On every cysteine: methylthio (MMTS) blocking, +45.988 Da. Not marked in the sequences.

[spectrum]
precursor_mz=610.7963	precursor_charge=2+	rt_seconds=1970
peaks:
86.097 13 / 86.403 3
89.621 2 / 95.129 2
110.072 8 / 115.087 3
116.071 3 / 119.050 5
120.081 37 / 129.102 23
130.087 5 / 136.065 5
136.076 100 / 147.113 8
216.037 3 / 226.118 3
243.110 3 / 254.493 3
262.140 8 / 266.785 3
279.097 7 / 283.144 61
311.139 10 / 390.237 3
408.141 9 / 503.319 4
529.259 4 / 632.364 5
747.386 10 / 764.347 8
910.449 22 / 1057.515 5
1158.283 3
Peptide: YFYDELKDK (99%)
Chemical formula: C58H81N11O18
Backbone bonds with an ion: 8 of 8
From protein: LOW QUALITY PROTEIN: apolipophorins-like (LOC103505251, A0A3Q0IJI9)
Protein's organism: Diaphorina citri
Fragment matches:
* 86.097 = imm(L/I)
* 120.081 = imm(F)
* 129.102 = y1-H2O
* 130.087 = y1-NH3
* 136.076 = imm(Y)
* 147.113 = y1
* 262.140 = y2
* 279.097 = internal YD
* 283.144 = a2
* 311.139 = b2
* 390.237 = y3
* 408.141 = internal YDE
* 503.319 = y4
* 529.259 = y8++
* 632.364 = y5
* 747.386 = y6
* 910.449 = y7
* 1057.515 = y8

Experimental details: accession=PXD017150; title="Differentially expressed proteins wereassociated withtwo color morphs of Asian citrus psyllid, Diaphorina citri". Organism of origin: Diaphorina citri. The study compares protein profiles of blue and non-blue (gray and yellow) color morphs of the Asian citrus psyllid, which differ in flight capacity and in how efficiently they transmit the Huanglongbing-associated bacterium. It also asks how infection with that bacterium changes the abundance of immunity-related proteins in each morph. Digest: trypsin. Note that the instrument was Q Exactive.